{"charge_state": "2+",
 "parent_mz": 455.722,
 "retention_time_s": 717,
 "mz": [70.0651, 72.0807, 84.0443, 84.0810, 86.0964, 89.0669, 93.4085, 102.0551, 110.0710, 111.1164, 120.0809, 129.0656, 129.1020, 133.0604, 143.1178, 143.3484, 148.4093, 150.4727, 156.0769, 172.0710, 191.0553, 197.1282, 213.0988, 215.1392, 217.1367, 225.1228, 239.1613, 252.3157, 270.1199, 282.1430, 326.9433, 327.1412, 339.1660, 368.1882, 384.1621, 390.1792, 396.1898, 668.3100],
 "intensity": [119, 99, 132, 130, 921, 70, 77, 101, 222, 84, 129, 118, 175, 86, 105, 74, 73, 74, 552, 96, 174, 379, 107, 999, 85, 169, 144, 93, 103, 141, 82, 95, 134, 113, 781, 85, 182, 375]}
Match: EIGGGIGGGGH
How sure: very high
Formula: C37H59N13O14 | Share of listed intensity explained: 67% | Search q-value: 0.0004
Fragment annotation: 215.1392: a2; 86.0964: Imm-L/I; 384.1621: y5; 156.0769: y1; 668.3100: y9; 110.0710: Imm-H; 396.1898: b5-H2O; 225.1228: b2-H2O; 282.1430: b3-H2O; 339.1660: b4-H2O; 84.0443: Imm-E-H2O; 213.0988: y2; 270.1199: y3; 102.0551: a1; 172.0710: int. GGG; 327.1412: y4

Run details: Apoplastic fluid or o-chlorophenol-extracted culture medium proteins (or gel pieces) reduced with TCEP, alkylated, Lys-C/trypsin digested, C18 desalted; flagellin digests extracted without trypsin. Nano-LC C18, Q Exactive DDA, HCD top10. Experimental condition: organism: Arabidopsis thaliana; strain: Columbia; material: native 2D gel piece of submerged culture medium; genotype: wild type; medium: B5 liquid medium with 1% sucrose; extract: in-gel Lys-C/trypsin digest. Proteins were proteolysed with trypsin. Mass spectrometer: Q Exactive. Fragmentation method: HCD.